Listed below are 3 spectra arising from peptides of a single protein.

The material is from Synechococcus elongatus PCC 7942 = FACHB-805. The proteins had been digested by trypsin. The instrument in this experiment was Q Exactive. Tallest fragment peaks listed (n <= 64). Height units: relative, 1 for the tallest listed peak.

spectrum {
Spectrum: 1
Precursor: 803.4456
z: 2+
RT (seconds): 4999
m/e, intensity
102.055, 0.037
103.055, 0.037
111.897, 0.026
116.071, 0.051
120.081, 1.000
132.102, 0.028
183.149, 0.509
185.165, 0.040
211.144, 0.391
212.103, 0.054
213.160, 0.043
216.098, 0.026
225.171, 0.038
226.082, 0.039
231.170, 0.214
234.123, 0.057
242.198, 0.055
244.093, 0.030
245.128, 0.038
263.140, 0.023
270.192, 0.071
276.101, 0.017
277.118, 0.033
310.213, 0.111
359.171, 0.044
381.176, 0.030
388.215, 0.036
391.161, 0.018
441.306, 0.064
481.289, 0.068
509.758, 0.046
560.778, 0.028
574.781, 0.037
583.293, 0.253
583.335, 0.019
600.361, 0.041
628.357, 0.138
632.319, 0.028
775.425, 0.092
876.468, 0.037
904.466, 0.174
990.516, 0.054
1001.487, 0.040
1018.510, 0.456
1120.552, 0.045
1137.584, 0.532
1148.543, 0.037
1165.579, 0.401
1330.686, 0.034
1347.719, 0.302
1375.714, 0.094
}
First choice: RLPNFFENFPIVL, probability 0.99
Interpreted peaks: 102.055 immonium E, 120.081 immonium F, 132.102 y1, 183.149 int(LP-CO), 211.144 int(LP), 212.103 int(PN), 213.160 y2-H2O, 216.098 int(EN-CO), 226.082 int(EN-H2O), 231.170 y2, 242.198 a2, 244.093 int(EN), 245.128 int(FP), 270.192 b2, 277.118 int(FE), 310.213 int(PIV), 359.171 int(PNF), 388.215 b6(2+), 391.161 int(FEN), 441.306 y4, 481.289 b4, 509.758 b8(2+), 574.781 b9-NH3(2+), 583.293 b9(2+), 600.361 a5, 628.357 b5, 775.425 b6, 876.468 a7, 904.466 b7, 990.516 a8, 1001.487 b8-NH3, 1018.510 b8, 1137.584 a9, 1148.543 b9-NH3, 1165.579 b9, 1347.719 a11, 1375.714 b11

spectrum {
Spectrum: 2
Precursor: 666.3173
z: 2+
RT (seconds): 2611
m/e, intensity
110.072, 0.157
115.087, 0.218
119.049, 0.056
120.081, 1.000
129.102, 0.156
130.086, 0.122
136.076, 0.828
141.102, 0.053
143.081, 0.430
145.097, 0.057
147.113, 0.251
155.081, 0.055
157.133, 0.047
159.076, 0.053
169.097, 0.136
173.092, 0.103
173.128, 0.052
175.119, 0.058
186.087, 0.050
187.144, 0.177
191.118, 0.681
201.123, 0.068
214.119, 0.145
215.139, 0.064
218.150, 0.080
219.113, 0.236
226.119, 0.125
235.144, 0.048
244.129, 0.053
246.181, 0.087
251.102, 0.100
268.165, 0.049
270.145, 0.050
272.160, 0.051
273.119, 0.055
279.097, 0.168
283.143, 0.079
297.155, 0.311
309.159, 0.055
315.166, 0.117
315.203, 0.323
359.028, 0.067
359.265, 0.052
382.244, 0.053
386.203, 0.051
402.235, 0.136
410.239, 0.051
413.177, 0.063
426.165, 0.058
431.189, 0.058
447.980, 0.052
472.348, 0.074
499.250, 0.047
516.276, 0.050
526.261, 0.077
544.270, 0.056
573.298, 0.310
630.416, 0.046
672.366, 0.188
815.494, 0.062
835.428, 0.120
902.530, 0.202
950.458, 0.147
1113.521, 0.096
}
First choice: AFYDYVGNSPAK, probability 0.99
Interpreted peaks: 120.081 immonium F, 129.102 y1-H2O, 130.086 y1-NH3, 136.076 immonium Y, 141.102 int(PA-CO), 147.113 y1, 169.097 int(PA), 191.118 a2, 201.123 y2-NH3, 218.150 y2, 219.113 b2, 251.102 int(YD-CO), 279.097 int(YD), 315.203 y3, 402.235 y4, 426.165 int(FYD), 499.250 y5-NH3, 516.276 y5, 573.298 y6, 672.366 y7, 835.428 y8, 950.458 y9, 1113.521 y10

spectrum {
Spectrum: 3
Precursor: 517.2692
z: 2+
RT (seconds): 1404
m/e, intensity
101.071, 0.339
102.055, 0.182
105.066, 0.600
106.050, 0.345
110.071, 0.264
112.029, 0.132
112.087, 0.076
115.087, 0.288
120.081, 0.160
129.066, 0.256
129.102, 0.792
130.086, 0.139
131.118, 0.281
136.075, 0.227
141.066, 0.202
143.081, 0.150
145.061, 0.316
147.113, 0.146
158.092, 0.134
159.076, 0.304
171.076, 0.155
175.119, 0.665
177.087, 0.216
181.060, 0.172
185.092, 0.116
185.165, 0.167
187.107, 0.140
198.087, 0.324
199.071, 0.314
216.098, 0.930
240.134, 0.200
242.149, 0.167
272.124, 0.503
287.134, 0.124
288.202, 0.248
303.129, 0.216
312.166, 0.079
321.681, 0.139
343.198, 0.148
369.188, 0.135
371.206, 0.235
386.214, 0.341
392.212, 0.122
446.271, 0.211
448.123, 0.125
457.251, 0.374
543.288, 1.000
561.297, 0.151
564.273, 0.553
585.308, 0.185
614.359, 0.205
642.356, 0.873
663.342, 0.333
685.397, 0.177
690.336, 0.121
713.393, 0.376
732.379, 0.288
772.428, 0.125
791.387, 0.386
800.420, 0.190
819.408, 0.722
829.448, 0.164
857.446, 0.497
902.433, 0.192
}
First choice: RVDTAVASGAS, probability 0.99
Interpreted peaks: 106.050 y1, 112.087 immonium R-NH3, 159.076 y2-H2O, 177.087 y2, 216.098 y3-H2O, 242.149 int(AVA), 287.134 int(ASGA), 303.129 y4-H2O, 321.681 b6(2+), 343.198 int(TAVA), 371.206 b3, 543.288 b5, 614.359 a6, 642.356 b6, 685.397 a7, 713.393 b7, 772.428 a8, 800.420 b8, 829.448 a9, 857.446 b9

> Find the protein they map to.
Photosystem II CP47 reaction center protein (psbB, P31094).

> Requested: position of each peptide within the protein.
RVDTAVASGAS (287-297), AFYDYVGNSPAK (310-321), RLPNFFENFPIVL (358-370).

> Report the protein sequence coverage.
Sequence coverage: 36/508 residues, 7%.